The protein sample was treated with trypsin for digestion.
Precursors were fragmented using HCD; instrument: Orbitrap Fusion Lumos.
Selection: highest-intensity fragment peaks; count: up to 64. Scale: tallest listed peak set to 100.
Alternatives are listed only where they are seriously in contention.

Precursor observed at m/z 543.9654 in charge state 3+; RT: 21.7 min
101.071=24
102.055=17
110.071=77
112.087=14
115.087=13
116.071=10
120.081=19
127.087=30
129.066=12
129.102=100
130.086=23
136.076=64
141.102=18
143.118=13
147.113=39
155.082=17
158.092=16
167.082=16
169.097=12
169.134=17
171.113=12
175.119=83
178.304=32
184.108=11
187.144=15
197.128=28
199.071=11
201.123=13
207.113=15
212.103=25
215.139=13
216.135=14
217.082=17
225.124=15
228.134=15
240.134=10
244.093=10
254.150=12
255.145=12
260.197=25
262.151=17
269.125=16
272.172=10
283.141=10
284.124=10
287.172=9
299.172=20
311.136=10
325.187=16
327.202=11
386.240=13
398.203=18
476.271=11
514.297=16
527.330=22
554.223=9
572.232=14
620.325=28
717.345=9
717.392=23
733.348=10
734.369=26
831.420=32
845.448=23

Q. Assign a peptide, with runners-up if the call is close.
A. SKAVQLTAPNGSSEIK - very high, 99%

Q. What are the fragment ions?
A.
* 147.113 = y1 +K
* 260.197 = y2 +I
* 476.271 = y4 +SE
* 620.325 = y6 +GS
* 734.369 = y7 +N
* 831.420 = y8 +P
* 216.135 = b2 +SK
* 287.172 = b3 +A
* 386.240 = b4 +V
* 514.297 = b5 +Q
* 129.102 = y1-H2O
* 130.086 = y1-NH3
* 717.345 = y7-NH3
* 101.071 = immonium Q
* 102.055 = immonium E

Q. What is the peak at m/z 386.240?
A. m/z 386.240 represents b4, namely the first 4 residues (SKAV), charge 1+.

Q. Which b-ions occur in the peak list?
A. b2, b3, b4 and b5.

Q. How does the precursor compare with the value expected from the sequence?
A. Expected m/z 543.9651; deviation +0.6 ppm.